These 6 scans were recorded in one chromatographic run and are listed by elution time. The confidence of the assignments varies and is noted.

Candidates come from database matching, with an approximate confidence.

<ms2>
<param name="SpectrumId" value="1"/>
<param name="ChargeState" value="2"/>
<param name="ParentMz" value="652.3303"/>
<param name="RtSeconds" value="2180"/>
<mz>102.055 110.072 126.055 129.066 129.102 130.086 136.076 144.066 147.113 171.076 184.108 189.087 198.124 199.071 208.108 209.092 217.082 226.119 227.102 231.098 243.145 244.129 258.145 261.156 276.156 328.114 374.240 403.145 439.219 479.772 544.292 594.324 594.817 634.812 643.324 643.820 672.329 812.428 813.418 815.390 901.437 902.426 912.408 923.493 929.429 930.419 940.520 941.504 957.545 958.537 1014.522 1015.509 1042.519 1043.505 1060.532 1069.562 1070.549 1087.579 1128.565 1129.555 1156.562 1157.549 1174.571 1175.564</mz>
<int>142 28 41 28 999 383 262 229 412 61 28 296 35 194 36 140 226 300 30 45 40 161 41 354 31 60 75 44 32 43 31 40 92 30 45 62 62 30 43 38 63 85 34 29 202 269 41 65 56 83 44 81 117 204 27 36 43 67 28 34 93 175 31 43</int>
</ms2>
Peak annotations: 102.055 is imm(E); 129.102 is y1-H2O; 130.086 is y1-NH3; 147.113 is y1; 189.087 is a2; 199.071 is b2-H2O; 217.082 is b2; 231.098 is internal-TE; 243.145 is y2-H2O; 244.129 is y2-NH3; 261.156 is y2; 328.114 is b3-H2O; 374.240 is y3; 403.145 is b4; 479.772 is y8^2; 544.292 is y9^2; 594.817 is y10^2; 643.324 is precursor-H2O^2; 643.820 is precursor-NH3^2; 672.329 is b6; 902.426 is a8; 912.408 is b8-H2O; 930.419 is b8; 940.520 is y8-H2O; 941.504 is y8-NH3; 958.537 is y8; 1015.509 is a9; 1043.505 is b9; 1069.562 is y9-H2O; 1070.549 is y9-NH3; 1087.579 is y9; 1129.555 is a10; 1157.549 is b10
Candidates, best first:
- DTEGLRQ[+0.9840]ELNK 95%
Formula: C53H90N16O22
Calculated monoisotopic mass: 1302.6416 Da
Precursor error: +3.4 ppm
Matched intensity: 69%
Observed mass: 1302.646 Da

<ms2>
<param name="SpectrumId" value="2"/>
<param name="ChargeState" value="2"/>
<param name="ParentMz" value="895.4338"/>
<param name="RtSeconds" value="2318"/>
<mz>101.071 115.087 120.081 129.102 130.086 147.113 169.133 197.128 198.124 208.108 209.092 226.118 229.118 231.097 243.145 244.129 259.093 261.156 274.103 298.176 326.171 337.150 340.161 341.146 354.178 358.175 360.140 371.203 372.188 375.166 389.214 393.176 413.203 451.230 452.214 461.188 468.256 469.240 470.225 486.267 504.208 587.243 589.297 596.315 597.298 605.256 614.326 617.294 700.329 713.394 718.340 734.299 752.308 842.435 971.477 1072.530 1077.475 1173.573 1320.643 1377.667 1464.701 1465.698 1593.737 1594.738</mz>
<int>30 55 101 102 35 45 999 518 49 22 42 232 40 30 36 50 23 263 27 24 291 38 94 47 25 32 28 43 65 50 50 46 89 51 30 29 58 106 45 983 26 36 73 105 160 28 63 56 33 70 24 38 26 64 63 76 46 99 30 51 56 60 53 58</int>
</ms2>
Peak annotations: 101.071 is imm(Q); 120.081 is imm(F); 129.102 is y1-H2O; 130.086 is y1-NH3; 147.113 is y1; 169.133 is a2; 197.128 is b2; 198.124 is internal-QP-CO; 226.118 is internal-QP; 229.118 is internal-VE; 231.097 is internal-TE; 243.145 is y2-H2O; 244.129 is y2-NH3; 259.093 is internal-EE; 261.156 is y2; 274.103 is internal-ESG; 298.176 is a3; 326.171 is b3; 340.161 is internal-PQN; 354.178 is internal-QPQ; 360.140 is internal-TEE; 371.203 is y3-H2O; 372.188 is y3-NH3; 389.214 is y3; 393.176 is internal-SGFT; 413.203 is b4; 452.214 is b5-H2O; 461.188 is internal-TTEE; 468.256 is y4-H2O; 469.240 is y4-NH3; 470.225 is b5; 486.267 is y4; 589.297 is a6; 597.298 is y5-NH3; 614.326 is y5; 617.294 is b6; 700.329 is b7-H2O; 713.394 is y6; 718.340 is b7; 842.435 is y7; 971.477 is y8; 1072.530 is y9; 1077.475 is b10; 1173.573 is y10; 1320.643 is y11; 1377.667 is y12; 1464.701 is y13; 1465.698 is y13+i; 1593.737 is y14; 1594.738 is y14+i
Candidates, best first:
- PVESGFTTEEVQPQNK 99%
Formula: C77H120N20O29
Calculated monoisotopic mass: 1788.8530 Da
Precursor error: +0.0 ppm
Matched intensity: 91%
Observed mass: 1788.853 Da

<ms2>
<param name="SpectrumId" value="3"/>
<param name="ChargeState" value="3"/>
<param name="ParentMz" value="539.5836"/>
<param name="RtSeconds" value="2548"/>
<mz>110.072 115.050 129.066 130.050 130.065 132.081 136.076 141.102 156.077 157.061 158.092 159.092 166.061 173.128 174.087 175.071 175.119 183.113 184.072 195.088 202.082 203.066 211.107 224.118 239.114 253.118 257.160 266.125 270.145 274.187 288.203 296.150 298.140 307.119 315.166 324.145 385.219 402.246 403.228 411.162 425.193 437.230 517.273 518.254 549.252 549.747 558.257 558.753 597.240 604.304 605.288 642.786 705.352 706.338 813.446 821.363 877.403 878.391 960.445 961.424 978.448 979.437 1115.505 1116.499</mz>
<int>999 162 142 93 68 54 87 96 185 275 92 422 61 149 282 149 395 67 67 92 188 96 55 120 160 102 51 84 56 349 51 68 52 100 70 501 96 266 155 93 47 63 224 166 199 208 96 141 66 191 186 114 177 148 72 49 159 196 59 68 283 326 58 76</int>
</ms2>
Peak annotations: 110.072 is imm(H); 158.092 is y1-NH3; 159.092 is imm(W); 174.087 is a2; 175.071 is internal-SD-CO; 175.119 is y1; 184.072 is b2-H2O; 202.082 is b2; 203.066 is internal-SD; 239.114 is internal-HT; 257.160 is y2-NH3; 274.187 is y2; 296.150 is internal-WH-CO; 298.140 is b3-NH3; 315.166 is b3; 324.145 is internal-WH; 385.219 is y3-H2O; 403.228 is y3; 411.162 is internal-HTGD; 425.193 is internal-WHT; 437.230 is internal-LWH; 518.254 is y4; 549.747 is y10-H2O^2; 558.753 is y10^2; 605.288 is y5; 642.786 is y11-H2O^2; 706.338 is y6; 821.363 is y7; 878.391 is y8; 961.424 is y9-H2O; 979.437 is y9; 1116.499 is y10
Candidates, best first:
- NSLWHTGDTSDQ[+0.9840]VR 60%
- NSLWHTGDTSDQVR at M+1 20%
- N[+0.9840]SLWHTGDTSDQVR 5%
- something unlisted 15%
Observed mass: 1615.729 Da

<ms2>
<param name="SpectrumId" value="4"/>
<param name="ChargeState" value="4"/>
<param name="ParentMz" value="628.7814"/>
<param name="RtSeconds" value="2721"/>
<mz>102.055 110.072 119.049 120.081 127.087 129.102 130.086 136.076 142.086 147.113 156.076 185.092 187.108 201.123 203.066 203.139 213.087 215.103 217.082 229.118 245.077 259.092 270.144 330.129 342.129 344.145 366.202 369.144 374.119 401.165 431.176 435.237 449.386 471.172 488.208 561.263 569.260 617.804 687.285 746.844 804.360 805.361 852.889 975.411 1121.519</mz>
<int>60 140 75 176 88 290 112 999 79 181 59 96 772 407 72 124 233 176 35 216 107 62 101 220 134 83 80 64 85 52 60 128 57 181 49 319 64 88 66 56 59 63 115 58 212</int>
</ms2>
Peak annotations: 102.055 is imm(E); 129.102 is y1-H2O; 130.086 is y1-NH3; 136.076 is imm(Y); 147.113 is y1; 185.092 is internal-PD-CO; 187.108 is a2; 201.123 is internal-DI-CO; 203.066 is internal-DS; 213.087 is internal-PD; 215.103 is b2; 217.082 is internal-DE-CO; 229.118 is internal-DI; 245.077 is internal-DE; 259.092 is internal-EE; 330.129 is b3; 342.129 is internal-PDE; 344.145 is internal-DID; 374.119 is internal-DEE; 431.176 is internal-DIDS; 435.237 is y3; 471.172 is internal-PDEE; 561.263 is y9^2; 617.804 is y10^2; 687.285 is internal-PC[+57.0215]SARN[+0.9840]; 746.844 is y12^2; 804.360 is y13^2; 852.889 is y14^2; 1121.519 is y9
Candidates, best first:
- DVDIDSYPDEELPC[+57.0215]SARN[+0.9840]C[+57.0215]KK 85%
- something unlisted 15%
Formula: C103H162N28O41S2
Calculated monoisotopic mass: 2511.0894 Da
Precursor error: +2.8 ppm
Matched intensity: 81%
Observed mass: 2511.096 Da

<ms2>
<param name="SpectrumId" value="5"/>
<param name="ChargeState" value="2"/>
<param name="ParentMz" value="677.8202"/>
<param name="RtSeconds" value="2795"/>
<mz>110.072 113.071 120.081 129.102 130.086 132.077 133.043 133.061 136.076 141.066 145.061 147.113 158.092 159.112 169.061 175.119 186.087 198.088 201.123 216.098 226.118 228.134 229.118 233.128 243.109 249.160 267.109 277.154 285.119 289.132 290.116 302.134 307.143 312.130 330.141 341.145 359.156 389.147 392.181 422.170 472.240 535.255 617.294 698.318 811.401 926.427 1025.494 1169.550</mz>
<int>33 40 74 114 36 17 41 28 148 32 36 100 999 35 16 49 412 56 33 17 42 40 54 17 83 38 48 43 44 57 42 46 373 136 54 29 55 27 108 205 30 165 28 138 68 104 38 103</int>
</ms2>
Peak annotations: 129.102 is y1-H2O; 130.086 is y1-NH3; 133.043 is imm(C(cam)); 136.076 is imm(Y); 145.061 is internal-GS; 147.113 is y1; 158.092 is a2; 186.087 is b2; 198.088 is internal-AGS-H2O; 201.123 is internal-DL-CO; 216.098 is internal-AGS; 229.118 is internal-DL; 243.109 is b3; 249.160 is internal-LY-CO; 277.154 is internal-LY; 289.132 is y2-H2O; 290.116 is y2-NH3; 302.134 is internal-SVD; 307.143 is y2; 312.130 is b4-H2O; 330.141 is b4; 359.156 is internal-GSVD; 389.147 is internal-LDC[+57.0215]; 392.181 is internal-DLY; 422.170 is y3; 535.255 is y4; 698.318 is y5; 811.401 is y6; 926.427 is y7; 1025.494 is y8; 1169.550 is y10
Candidates, best first:
- [+57.0215]-GAGSVDLYLDC[+57.0215]K 70%
- something unlisted 30%
Observed mass: 1353.626 Da

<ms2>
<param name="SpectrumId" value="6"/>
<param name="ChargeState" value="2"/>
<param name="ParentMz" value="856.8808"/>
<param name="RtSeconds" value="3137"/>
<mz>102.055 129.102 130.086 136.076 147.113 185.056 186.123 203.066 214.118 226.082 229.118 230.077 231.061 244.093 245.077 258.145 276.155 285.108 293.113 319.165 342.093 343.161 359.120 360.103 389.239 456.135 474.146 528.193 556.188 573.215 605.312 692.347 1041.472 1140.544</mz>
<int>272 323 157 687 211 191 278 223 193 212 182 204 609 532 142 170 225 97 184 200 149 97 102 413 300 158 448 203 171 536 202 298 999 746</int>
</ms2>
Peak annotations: 102.055 is imm(E); 129.102 is y1-H2O; 130.086 is y1-NH3; 136.076 is imm(Y); 147.113 is y1; 186.123 is internal-NV-CO; 203.066 is a2; 214.118 is internal-NV; 226.082 is internal-EN-H2O; 231.061 is b2; 244.093 is internal-EN; 245.077 is internal-N[+0.9840]E; 258.145 is y2-H2O; 276.155 is y2; 293.113 is internal-EY; 342.093 is b3-H2O; 343.161 is internal-ENV; 359.120 is internal-N[+0.9840]EN; 360.103 is b3; 389.239 is y3; 456.135 is b4-H2O; 474.146 is b4; 556.188 is b5-NH3; 573.215 is b5; 605.312 is y5; 692.347 is y6; 1041.472 is y9; 1140.544 is y10
Candidates, best first:
- DN[+0.9840]ENVVGEYSSELEK 95%
Formula: C71H109N17O32
Calculated monoisotopic mass: 1711.7425 Da
Precursor error: +2.7 ppm
Matched intensity: 89%
Observed mass: 1711.747 Da

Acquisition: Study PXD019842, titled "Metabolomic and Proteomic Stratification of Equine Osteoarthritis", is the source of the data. The sample analysed here came from Equus caballus. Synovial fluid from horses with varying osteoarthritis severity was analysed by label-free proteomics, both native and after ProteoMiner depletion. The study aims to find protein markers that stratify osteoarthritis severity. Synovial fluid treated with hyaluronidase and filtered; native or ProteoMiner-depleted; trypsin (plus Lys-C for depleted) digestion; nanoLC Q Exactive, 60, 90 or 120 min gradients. Conditions of this sample: material: synovial fluid; extract: ProteoMiner depleted. The protease used was trypsin. MS instrument: Q Exactive.